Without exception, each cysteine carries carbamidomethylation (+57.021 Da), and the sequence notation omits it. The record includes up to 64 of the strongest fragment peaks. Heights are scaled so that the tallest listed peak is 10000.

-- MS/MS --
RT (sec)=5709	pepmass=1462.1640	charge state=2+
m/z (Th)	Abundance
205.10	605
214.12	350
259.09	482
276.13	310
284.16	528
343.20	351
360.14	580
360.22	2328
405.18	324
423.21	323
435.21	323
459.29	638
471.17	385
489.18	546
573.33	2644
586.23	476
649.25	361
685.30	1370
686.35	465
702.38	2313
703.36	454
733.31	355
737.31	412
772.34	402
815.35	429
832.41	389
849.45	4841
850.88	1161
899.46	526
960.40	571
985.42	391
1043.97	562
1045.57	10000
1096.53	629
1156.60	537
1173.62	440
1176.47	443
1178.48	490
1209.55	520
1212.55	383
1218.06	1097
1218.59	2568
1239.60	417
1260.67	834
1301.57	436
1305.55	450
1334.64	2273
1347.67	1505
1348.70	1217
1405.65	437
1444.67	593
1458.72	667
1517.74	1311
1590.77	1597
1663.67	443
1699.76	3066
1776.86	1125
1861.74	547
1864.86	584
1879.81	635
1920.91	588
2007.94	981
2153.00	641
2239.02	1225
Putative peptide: TEEEPVSGSSGSWDQSSQPVFENVNVK
Posterior probability: 99%
Next best: nothing close
Modifications: none | Elemental formula: C124H187N33O49 | Monoisotopic mass: 2922.3155 Da | Cleavages seen: 17 of 26 | Protein match: BRCA1-A complex subunit RAP80 (UIMC1, Q96RL1) | Taxon: Homo sapiens | Neutral mass: 2922.313 Da | Residues the ladder does not order: T1-E3, G8-S9, G11-S12, D14-S16, P19-V20, N25-K27
Labelled peaks:
mz,ion
1045.57,y9
849.45,y7
573.33,y5
360.22,y3
702.38,y6
1590.77,y14
685.30,b6
2239.02,y21
1776.86,y15
1218.06,y23^2+
2007.94,y18
1458.72,y13-NH3
459.29,y4
1920.91,y17
360.14,b3
1861.74,b18-NH3
489.18,b4
1156.60,y10-NH3
284.16,PVS internal
1209.55,y23-NH3^2+
259.09,EE internal
586.23,b5
686.35,PVFENV internal
1663.67,b16
1173.62,y10
772.34,b7
985.42,b10-H2O
471.17,b4-H2O
343.20,y3-NH3
214.12,NV internal

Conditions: The sample was sourced from Homo sapiens. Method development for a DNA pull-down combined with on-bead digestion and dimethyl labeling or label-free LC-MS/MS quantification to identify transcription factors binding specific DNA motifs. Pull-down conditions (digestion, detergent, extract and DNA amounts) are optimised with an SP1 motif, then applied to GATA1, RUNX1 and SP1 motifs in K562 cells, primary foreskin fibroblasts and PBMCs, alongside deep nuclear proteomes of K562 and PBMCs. The sample: strain: K562; treatment: none (nuclear proteome); extract: nuclear extract, FASP digest; method: label-free, SAX fractionation; fraction: SAX pH 3. Digest: trypsin. Peptides were fragmented with HCD.